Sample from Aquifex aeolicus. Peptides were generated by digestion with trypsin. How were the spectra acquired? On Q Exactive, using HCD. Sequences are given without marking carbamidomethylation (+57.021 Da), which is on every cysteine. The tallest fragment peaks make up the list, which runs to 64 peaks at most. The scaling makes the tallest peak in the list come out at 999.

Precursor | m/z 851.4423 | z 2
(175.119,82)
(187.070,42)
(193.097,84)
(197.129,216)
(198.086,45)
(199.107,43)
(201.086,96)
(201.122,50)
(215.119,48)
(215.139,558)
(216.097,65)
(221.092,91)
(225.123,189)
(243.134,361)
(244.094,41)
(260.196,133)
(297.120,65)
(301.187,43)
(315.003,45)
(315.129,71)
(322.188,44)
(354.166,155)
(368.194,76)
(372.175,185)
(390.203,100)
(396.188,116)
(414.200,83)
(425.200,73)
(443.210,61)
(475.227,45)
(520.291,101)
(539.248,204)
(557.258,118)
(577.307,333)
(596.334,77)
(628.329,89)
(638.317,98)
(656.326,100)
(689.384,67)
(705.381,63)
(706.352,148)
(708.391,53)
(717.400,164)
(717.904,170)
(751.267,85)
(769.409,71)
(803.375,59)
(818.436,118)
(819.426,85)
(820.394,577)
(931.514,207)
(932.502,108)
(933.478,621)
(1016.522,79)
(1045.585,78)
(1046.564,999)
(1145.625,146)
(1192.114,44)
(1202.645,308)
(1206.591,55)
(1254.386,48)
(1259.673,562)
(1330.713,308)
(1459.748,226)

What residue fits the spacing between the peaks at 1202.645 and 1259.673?
The peaks are 57.028 apart, matching glycine (G) with residue mass 57.021.

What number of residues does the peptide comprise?
16 residues in total.

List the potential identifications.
{"EIEAGGVLINEGPTFR": 0.99}

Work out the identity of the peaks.
1046.564 y9+, 933.478 y8+, 820.394 y7+, 1259.673 y12+, 215.139 a2+, 243.134 b2+, 577.307 y5+, 1330.713 y13+, 1202.645 y11+, 1459.748 y14+, 539.248 b6-H2O+, 225.123 b2-H2O+, 372.175 b3+, 354.166 b3-H2O+, 706.352 y6+, 1145.625 y10+, 557.258 b6+, 520.291 y4+, 656.326 b7+, 638.317 b7-H2O+, 201.086 EA internal, 628.329 a7+, 414.200 INEG internal, 175.119 y1+, 425.200 b4-H2O+, 315.129 EAGG internal, 769.409 b8+, 216.097 NE-CO internal, 443.210 b4+, 803.375 y7-NH3+, 322.188 y2+, 199.107 PT internal, 187.070 EG internal, 244.094 NE internal